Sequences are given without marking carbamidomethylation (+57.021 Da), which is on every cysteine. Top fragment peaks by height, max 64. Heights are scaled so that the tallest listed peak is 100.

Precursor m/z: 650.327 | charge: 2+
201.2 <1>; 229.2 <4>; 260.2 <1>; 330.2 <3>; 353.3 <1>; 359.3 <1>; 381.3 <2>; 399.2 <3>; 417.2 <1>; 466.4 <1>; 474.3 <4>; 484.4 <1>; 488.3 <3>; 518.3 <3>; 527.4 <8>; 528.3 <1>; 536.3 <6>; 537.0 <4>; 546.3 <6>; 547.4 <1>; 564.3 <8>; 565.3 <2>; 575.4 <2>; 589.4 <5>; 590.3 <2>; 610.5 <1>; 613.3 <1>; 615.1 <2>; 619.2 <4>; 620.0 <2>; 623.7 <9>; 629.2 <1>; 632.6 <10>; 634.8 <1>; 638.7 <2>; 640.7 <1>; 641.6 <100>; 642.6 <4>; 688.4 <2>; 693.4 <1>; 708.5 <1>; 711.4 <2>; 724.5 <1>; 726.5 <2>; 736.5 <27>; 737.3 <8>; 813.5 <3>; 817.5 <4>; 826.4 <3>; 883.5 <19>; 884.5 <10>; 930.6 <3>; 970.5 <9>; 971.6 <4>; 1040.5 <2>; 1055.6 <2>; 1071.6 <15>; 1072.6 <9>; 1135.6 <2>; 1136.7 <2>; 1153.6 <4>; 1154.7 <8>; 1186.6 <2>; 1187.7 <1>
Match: LDTSFFDDVLK, probability 99%
PTMs: none
Molecular formula: C60H90N12O20
Matched intensity: 72%
Bond coverage: 9 of 10
Neutral mass: 1298.639 Da
Fragment ions:
- 229.2: b2
- 330.2: b3
- 359.3: y3
- 399.2: b4-18
- 474.3: y4
- 527.4: y9-18(2+)
- 546.3: b5-18
- 547.4: b5-18 13C
- 564.3: b5
- 565.3: b5 13C
- 589.4: y5
- 590.3: y5 13C
- 641.6: p-18(2+)
- 711.4: b6
- 736.5: y6
- 737.3: y6 13C
- 826.4: b7
- 883.5: y7
- 884.5: y7 13C
- 970.5: y8
- 971.6: y8 13C
- 1040.5: b9
- 1071.6: y9
- 1072.6: y9 13C
- 1153.6: b10

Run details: The sample under study is from Eubacterium limosum. Recorded for this sample: strain: ATCC 8486; material: cells; medium: defined medium with 50 mM proline betaine; treatment: growth substrate proline betaine. Digestion was done with trypsin. These spectra were measured on Orbitrap Fusion. Low-resolution MS/MS; allow 0.5 m/z on fragment masses.